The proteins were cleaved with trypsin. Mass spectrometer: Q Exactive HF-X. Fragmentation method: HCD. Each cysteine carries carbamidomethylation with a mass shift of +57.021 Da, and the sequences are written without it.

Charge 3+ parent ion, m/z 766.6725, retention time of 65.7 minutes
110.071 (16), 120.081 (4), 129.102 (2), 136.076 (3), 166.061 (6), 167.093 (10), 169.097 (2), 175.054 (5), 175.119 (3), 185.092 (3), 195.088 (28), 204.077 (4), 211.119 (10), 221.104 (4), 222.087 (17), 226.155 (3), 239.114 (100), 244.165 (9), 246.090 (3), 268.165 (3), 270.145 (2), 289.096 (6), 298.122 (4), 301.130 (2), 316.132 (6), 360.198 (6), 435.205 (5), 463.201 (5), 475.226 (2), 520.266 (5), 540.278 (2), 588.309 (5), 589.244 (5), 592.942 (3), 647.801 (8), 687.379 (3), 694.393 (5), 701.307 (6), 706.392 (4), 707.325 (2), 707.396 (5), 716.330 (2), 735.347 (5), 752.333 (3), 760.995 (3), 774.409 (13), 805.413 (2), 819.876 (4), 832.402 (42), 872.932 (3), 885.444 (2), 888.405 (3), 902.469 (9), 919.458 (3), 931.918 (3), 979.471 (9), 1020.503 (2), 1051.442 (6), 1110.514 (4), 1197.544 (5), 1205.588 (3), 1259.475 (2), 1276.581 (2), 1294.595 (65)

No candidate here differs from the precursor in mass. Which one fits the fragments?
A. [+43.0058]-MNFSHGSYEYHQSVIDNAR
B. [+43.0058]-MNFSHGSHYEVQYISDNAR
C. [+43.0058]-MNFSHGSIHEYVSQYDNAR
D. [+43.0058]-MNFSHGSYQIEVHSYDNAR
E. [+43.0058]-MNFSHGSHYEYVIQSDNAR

[+43.0058]-MNFSHGSYEYHQSVIDNAR, candidate A.

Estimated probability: 90%
Assignments:
m/z 110.07: H immonium
m/z 120.08: F immonium
m/z 136.08: Y immonium
m/z 175.05: b1+
m/z 175.12: y1+
m/z 289.10: b2+
m/z 360.20: y3+
m/z 475.23: y4+
m/z 520.27: y9++
m/z 588.31: y5+
m/z 687.38: y6+
m/z 761.00: precursor-NH3+++
m/z 774.41: y7+
m/z 819.88: y14++
m/z 885.44: y8-NH3+
m/z 888.41: y15++
m/z 902.47: y8+
m/z 931.92: y16++
m/z 1259.48: b10+